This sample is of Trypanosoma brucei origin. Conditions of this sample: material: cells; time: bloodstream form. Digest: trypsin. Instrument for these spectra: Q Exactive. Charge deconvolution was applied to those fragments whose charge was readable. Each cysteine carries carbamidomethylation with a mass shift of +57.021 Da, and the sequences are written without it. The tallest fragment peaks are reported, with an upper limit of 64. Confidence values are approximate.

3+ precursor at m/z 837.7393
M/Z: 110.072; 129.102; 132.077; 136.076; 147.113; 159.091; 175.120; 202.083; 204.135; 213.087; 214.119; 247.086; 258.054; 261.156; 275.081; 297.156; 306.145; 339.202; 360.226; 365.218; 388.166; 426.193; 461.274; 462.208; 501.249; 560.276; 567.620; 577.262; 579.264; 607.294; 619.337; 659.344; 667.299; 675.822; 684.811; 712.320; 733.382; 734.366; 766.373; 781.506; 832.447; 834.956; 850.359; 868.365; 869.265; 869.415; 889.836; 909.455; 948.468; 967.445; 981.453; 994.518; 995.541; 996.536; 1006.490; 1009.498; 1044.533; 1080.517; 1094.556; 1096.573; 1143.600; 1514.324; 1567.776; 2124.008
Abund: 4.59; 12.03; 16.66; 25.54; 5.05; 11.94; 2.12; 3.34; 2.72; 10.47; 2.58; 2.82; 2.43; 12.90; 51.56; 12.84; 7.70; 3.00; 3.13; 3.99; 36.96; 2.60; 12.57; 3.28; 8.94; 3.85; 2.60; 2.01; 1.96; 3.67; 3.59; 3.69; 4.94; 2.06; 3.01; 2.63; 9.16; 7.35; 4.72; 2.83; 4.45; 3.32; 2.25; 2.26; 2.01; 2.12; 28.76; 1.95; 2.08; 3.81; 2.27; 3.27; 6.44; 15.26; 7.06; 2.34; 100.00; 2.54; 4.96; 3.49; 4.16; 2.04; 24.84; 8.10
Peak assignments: 147.113 -> y(1) | 204.135 -> y(2) | 261.156 -> y(3) | 360.226 -> y(4) | 461.274 -> y(5) | 619.337 -> y(7) | 733.382 -> y(8) | 832.447 -> y(9) | 1044.533 -> y(11) | 1143.600 -> y(12) | 275.081 -> b(2) | 388.166 -> b(3) | 501.249 -> b(4) | 684.811 -> b(12)++ | 129.102 -> y(1)-H2O | 258.054 -> b(2)-NH3 | 981.453 -> b(18)-H2O++ | 247.086 -> a(2) | 202.083 -> internal NS | 213.087 -> internal PD | 214.119 -> internal VN | 110.072 -> immonium H | 159.091 -> immonium W
Call: NCIIWGNHSGTQVPDVNSATVGGK (near certain)
Mods: only the fixed ones; Formula: C106H167N33O36S; Precursor mass error: -0.5 ppm; Intensity explained: 56%; Bonds covered: 13 of 23; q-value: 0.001